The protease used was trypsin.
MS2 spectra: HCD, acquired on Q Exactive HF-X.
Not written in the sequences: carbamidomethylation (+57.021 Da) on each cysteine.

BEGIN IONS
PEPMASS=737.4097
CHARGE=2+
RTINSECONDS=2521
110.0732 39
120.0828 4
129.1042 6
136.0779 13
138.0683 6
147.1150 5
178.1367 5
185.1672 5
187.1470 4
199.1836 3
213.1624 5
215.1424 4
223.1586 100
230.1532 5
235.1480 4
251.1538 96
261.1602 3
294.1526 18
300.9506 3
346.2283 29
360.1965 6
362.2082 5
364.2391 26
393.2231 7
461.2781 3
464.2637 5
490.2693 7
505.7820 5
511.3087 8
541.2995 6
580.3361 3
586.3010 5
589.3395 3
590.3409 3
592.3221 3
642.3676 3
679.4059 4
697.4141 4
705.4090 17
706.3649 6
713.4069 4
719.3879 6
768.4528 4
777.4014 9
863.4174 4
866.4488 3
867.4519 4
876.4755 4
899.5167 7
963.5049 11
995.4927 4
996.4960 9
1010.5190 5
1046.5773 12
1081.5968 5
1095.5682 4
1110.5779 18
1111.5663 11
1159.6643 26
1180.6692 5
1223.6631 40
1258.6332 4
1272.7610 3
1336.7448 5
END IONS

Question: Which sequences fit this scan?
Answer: HIIFSVANQAVM[+15.9949]K (99%)

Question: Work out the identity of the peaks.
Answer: [(223.1586, "a2"), (251.1538, "b2"), (1223.6631, "y11"), (110.0732, "immonium H"), (346.2283, "b3-H2O"), (364.2391, "b3"), (1159.6643, "y11-CH4SO"), (294.1526, "y2"), (1110.5779, "y10"), (705.4090, "p-CH4SO++"), (1046.5773, "y10-CH4SO"), (963.5049, "y9"), (777.4014, "y7"), (511.3087, "b4"), (393.2231, "y3"), (129.1042, "y1-H2O"), (541.2995, "b10++"), (706.3649, "y6"), (1081.5968, "b10"), (147.1150, "y1"), (1336.7448, "y12"), (505.7820, "b9++"), (230.1532, "y2-CH4SO"), (464.2637, "y4"), (1180.6692, "b11"), (876.4755, "y8"), (768.4528, "b7"), (679.4059, "b6-H2O"), (697.4141, "b6"), (120.0828, "immonium F"), (713.4069, "y7-CH4SO"), (592.3221, "y5"), (642.3676, "y6-CH4SO"), (580.3361, "b5-H2O")]
Another precursor seems to contribute: LTYVENYVGQTGK, 2+, precursor 736.39. Ions: b2 215.1424, y5 490.2693, y6 589.3395, y8 866.4488, y9 995.4927